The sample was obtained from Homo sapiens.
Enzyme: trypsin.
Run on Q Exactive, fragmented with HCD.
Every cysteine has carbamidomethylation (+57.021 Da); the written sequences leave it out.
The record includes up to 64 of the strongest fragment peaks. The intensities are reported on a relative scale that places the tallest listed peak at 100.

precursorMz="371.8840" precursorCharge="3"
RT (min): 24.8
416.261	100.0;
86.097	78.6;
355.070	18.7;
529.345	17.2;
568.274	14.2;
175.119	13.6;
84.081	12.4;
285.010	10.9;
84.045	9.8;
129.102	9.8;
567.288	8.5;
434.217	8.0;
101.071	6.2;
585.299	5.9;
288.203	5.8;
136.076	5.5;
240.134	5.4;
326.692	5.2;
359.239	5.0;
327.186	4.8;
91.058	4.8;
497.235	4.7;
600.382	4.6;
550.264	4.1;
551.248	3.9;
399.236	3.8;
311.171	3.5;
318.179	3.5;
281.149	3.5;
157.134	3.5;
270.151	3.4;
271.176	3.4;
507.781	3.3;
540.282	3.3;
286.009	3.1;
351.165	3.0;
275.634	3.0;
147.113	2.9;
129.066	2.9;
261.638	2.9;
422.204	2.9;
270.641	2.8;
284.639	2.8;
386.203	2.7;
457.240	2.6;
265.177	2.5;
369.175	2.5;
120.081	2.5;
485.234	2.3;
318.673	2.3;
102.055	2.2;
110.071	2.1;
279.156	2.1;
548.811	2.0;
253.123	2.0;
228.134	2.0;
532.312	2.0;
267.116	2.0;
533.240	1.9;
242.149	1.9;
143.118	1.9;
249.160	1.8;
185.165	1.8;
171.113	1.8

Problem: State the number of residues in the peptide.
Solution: 10 amino acid residues.

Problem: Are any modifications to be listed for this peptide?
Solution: No reportable modification.

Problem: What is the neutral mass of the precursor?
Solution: The value is 1112.630 Da, the product of (m/z − 1.00728) and 3.

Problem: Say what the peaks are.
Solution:
84.05: immonium E-H2O
84.08: immonium K-NH3
86.10: immonium L/I
101.07: a1
102.06: immonium E
120.08: b2-H2O++
129.07: internal-GA
143.12: internal-IG-CO
171.11: internal-IG
175.12: y1
240.13: b2-NH3
242.15: internal-AIG
265.18: y5++
271.18: y2-NH3
284.64: b5-NH3++
288.20: y2
359.24: y3
369.18: b3-NH3
386.20: b3
399.24: y4-NH3
416.26: y4
457.24: internal-KEQA
497.24: b4-NH3
529.35: y5
567.29: b5-H2O
568.27: b5-NH3
585.30: b5
600.38: y6

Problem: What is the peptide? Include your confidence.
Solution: QKEQAIGAIR 0.99

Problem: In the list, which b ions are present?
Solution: b3 and b5.